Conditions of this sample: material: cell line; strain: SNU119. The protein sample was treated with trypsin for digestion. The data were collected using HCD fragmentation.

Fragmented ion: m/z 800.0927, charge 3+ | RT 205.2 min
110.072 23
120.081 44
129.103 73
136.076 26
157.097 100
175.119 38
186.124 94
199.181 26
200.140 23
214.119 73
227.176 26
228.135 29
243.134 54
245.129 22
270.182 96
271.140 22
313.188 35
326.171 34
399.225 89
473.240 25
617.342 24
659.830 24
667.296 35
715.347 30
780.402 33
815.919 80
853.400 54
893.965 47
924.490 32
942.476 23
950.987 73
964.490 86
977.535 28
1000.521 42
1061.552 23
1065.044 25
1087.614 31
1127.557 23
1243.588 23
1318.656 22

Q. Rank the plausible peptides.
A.
1) (carb)-LLEVNGVALQGAEHHEAVEALR - 99%

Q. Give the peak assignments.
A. 157.097 = b1, 270.182 = b2, 186.124 = internal VN-28, 399.225 = b3, 815.919 = y15^2, 214.119 = internal VN, 950.987 = y18^2, 129.103 = a1, 243.134 = internal LE, 893.965 = y17^2, 1000.521 = y19^2, 175.119 = y1, 313.188 = internal ALQ, 780.402 = y14^2, 924.490 = y8, 715.347 = y13-17^2, 228.135 = internal GVA, 1065.044 = y20^2, 659.830 = y12^2, 942.476 = y18-17^2, 110.072 = H immonium, 1061.552 = y9, 1318.656 = y12, 271.140 = internal VNG

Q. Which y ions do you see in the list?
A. y1, y8, y9, y12, y14, y15, y17, y18, y19 and y20.

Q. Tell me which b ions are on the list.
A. b1, b2 and b3.